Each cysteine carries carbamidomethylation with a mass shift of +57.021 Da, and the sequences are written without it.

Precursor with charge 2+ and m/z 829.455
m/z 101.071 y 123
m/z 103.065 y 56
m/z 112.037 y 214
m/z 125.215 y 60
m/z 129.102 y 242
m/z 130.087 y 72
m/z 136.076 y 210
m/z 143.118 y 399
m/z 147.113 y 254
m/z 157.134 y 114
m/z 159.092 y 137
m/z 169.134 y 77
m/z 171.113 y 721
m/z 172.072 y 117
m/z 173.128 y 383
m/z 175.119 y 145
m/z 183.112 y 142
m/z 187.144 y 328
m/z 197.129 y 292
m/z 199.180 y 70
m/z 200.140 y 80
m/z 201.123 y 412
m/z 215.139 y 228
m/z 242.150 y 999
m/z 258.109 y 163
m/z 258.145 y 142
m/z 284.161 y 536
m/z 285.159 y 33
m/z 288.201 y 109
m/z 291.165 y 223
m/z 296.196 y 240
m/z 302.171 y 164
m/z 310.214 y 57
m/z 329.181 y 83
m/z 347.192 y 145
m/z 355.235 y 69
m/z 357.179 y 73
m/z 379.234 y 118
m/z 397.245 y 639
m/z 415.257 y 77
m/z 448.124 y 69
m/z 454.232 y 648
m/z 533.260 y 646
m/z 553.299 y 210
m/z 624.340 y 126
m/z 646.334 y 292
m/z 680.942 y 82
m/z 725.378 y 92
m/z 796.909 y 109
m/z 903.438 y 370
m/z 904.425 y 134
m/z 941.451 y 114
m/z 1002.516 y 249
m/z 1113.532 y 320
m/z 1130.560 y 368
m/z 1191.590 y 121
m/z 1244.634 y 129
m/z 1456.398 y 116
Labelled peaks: y1 = 147.113; y3 = 347.192; y5 = 533.260; y6 = 646.334; y8 = 903.438; y9 = 1002.516; y10 = 1130.560; b2 = 201.123; b4 = 415.257; y1-H2O = 129.102; y1-NH3 = 130.087; y2-H2O = 258.145; y3-H2O = 329.181; y10-NH3 = 1113.532; b2-H2O = 183.112; b3-H2O = 296.196; b4-H2O = 397.245; a2 = 173.128; int. GEA = 258.109; int. SLT-H2O = 284.161; int. SLT = 302.171; int. QVE = 357.179; Q immonium = 101.071
ID: ISLTIQVEQIGEAEK
Probability correct: 99%
Chemical formula: C72H124N18O26; Cleavages seen: 9 of 14; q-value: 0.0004; Source protein: Glyoxalase (TPE_1416, S6A3W5)
Probable second peptide in the scan: GLALSSWSETAVYGSK (2+), giving b2 = 171.113; b3 = 242.150; y3 = 291.165; b4 = 355.235; y4 = 454.232; y5 = 553.299; y7 = 725.378; y9 = 941.451

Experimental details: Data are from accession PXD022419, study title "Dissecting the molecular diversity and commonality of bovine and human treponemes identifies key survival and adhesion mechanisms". Sample conditions: organism: Treponema pedis; material: cell pellet. The digestion used trypsin. Run on Q Exactive.